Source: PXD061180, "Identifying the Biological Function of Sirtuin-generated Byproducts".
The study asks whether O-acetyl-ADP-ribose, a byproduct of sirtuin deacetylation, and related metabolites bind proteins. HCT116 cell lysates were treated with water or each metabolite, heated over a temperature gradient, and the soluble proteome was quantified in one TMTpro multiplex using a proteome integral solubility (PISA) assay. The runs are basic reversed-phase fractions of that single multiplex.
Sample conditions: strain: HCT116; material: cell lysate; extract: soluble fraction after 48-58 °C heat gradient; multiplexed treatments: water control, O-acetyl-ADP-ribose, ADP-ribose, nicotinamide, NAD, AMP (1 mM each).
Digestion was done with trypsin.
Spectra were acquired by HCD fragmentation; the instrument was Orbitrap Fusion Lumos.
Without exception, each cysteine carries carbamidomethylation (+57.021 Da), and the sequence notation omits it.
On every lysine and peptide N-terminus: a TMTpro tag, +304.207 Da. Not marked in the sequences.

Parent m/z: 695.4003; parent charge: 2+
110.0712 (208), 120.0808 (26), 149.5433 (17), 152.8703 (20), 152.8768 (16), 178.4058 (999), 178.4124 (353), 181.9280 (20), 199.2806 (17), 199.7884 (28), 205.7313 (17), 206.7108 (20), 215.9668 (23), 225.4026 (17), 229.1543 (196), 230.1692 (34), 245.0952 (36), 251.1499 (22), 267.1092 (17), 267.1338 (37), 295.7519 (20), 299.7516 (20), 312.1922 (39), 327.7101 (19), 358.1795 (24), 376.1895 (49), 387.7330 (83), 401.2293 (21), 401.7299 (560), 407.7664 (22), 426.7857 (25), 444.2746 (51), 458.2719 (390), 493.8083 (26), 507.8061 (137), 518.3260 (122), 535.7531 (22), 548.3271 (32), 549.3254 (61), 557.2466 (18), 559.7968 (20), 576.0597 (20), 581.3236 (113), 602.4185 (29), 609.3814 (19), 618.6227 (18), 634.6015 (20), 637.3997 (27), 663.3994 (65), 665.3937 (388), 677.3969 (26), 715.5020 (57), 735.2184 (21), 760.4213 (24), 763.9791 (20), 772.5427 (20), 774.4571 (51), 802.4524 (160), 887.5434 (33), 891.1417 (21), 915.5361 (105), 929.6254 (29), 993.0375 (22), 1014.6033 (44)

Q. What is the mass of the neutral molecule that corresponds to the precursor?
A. 1388.786 Da, the result of (m/z minus 1.00728) times 2.

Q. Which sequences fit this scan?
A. NVFHLVM(+15.99)PL
Reliability: 95%
Other candidates: nothing close

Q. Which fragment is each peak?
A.
y2 229.1543
y3 376.1895
b2 518.3260
b3 665.3937
b4 802.4524
b4++ 401.7299
b5 915.5361
b5++ 458.2719
b6 1014.6033
b6++ 507.8061
b7++ 581.3236
y3-CH4SO 312.1922
y3-H2O 358.1795
a3 637.3997
a4 774.4571
a5 887.5434
parent-CH4SO++ 663.3994
int(M(+15.99)P) 245.0952
int(HL) 251.1499
imm. H 110.0712
imm. F 120.0808

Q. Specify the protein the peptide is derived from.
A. Nuclear exosome regulator NRDE2 (NRDE2, Q9H7Z3), residues 715 to 723.

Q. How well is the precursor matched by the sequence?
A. That is an error of +3.6 ppm, since the calculated m/z is 695.3978.